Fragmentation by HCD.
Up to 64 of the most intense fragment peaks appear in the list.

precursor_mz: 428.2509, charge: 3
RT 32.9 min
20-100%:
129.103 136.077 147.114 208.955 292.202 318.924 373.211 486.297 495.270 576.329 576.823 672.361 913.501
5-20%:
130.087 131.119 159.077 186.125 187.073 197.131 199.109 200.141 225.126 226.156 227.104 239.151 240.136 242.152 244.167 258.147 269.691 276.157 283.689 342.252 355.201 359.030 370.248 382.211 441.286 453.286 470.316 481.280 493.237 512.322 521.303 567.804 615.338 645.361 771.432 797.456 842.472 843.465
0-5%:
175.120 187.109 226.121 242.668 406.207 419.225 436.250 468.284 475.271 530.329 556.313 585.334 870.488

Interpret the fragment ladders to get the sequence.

Converting the precursor at m/z 428.2509 (3+) to neutral mass gives 1281.731 Da.

Starting from water plus a proton (19.018), the y series reads from the C-terminus:
y1 147.114: +128.096 = K
y2 276.157: +129.043 = E
y3 373.211: +97.054 = P
y4 486.297: +113.086 = L/I
y5 615.338: +129.041 = E
y6 672.361: +57.023 = G
y7 771.432: +99.071 = V
y8 842.472: +71.040 = A
y9 913.501: +71.029 = A
Taking the last y ion from MH+ leaves 369.24 = an unread stretch

b series, read from the N-terminus, beginning at a proton (1.007):
b2 242.152: +241.145 = maybe L/I + Q; order not shown
b3 370.248: +128.096 = K
b4 441.286: +71.038 = A
b5 512.322: +71.036 = A
b? 797.456: +285.134 = maybe E + R, or V + W; order not shown

Result: [241.145 Da]KAAVGELPEK, incomplete where a mass is shown. Read L as L or I.

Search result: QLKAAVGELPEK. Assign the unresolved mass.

QL weighs 241.143, for the gap of 241.145.
Its calculated mass is 1281.729 Da, and the precursor gives 1281.731.

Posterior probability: 95%
What each peak is: 373.211 y3, 672.361 y6, 129.103 y1-18, 486.297 y4, 913.501 y9, 147.114 y1, 771.432 y7, 242.152 b2, 521.303 y10(2+), 512.322 b5, 842.472 y8, 130.087 y1-17, 258.147 y2-18, 276.157 y2, 615.338 y5, 797.456 b8, 342.252 a3, 355.201 y3-18, 441.286 b4, 370.248 b3, 225.126 b2-17, 187.109 y3(2+), 468.284 y4-18